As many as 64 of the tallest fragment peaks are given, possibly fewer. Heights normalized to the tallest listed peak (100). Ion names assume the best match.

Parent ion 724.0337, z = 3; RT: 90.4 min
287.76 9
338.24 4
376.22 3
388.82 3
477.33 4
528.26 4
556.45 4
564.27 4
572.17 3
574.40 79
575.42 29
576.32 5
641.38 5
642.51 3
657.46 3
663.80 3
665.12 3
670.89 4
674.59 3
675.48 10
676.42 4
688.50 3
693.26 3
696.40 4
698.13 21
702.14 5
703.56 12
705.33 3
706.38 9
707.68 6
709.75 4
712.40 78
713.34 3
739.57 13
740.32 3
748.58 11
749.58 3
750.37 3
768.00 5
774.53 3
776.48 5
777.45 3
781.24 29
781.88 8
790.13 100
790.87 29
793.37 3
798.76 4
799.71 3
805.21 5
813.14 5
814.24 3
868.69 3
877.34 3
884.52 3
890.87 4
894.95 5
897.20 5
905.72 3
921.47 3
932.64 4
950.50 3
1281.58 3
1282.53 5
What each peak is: 376.22 = y1; 477.33 = y2; 574.40 = y3; 287.76 = y3^2+; 675.48 = y4; 776.48 = y5; 528.26 = b7; 1281.58 = b13; 641.38 = b13^2+; 698.13 = b14^2+; 556.45 = y3-18; 739.57 = b15-18^2+; 790.13 = b16-18^2+; 748.58 = b15^2+ or y11-18^2+; 575.42 = y3 13C; 676.42 = y4 13C
Top hit: AAEAGGAEEQYGFLTTPTK(tmt) (near certain)
Modified residues: a TMT 6/10/11-plex tag on K19
Elemental formula: C93[13C]4H149N22[15N]O33
Monoisotopic mass: 2169.0793 Da
Precursor error: +0.0 ppm
Intensity explained: 49%
From protein: Microtubule-associated protein 1B (MAP1B, P46821)
Observed mass: 2169.079 Da
Order taken from the database: A1-A7, E8-F13

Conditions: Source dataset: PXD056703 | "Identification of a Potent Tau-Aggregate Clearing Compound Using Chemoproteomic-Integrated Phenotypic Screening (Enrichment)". Source organism: Homo sapiens. Experimental condition: strain: SH-SY5Y; material: cell lysate; extract: streptavidin enrichment of probe-labelled proteins. Proteolysis was carried out with trypsin. The instrument was Orbitrap Fusion Lumos, and the fragmentation method was CID. Expect fragment mass errors of up to 0.5 m/z.